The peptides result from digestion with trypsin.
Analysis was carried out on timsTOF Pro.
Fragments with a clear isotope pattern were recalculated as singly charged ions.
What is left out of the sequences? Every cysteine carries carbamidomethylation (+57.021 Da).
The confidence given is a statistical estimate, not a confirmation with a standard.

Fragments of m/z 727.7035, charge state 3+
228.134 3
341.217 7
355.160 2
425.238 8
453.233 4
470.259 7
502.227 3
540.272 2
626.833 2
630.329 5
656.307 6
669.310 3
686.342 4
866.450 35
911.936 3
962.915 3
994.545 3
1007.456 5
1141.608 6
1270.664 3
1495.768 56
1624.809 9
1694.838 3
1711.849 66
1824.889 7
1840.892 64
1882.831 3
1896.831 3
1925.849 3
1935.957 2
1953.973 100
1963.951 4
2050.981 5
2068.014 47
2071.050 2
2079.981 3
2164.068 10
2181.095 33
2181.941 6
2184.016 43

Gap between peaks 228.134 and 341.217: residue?
Spacing 113.083 -> leucine or isoleucine (L/I), residue mass 113.084.

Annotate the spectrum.
656.307 y6
866.450 y8
994.545 y9
1141.608 y10
1270.664 y11
1495.768 y13
1624.809 y14
1711.849 y15
1840.892 y16
1953.973 y17
2068.014 y18
228.134 b2
341.217 b3
470.259 b4
686.342 b6
626.833 y11-18^2+
1694.838 y15-17
911.936 y16-18^2+
1935.957 y17-18
2050.981 y18-17
453.233 b4-17
540.272 b5-17
669.310 b6-17
2181.095 precursor
355.160 int EPQ
630.329 int PQEFK

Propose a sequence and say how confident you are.
1) INLESEPQEFKPIGTAHN(deam)R (0.90)

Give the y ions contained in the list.
y6, y8, y9, y10, y11, y13, y14, y15, y16, y17 and y18.

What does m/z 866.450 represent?
m/z 866.450: y8, the last 8 residues (PIGTAHNR), charge 1+.

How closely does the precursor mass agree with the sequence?
Calculated m/z 727.7027 implies an error of +1.1 ppm.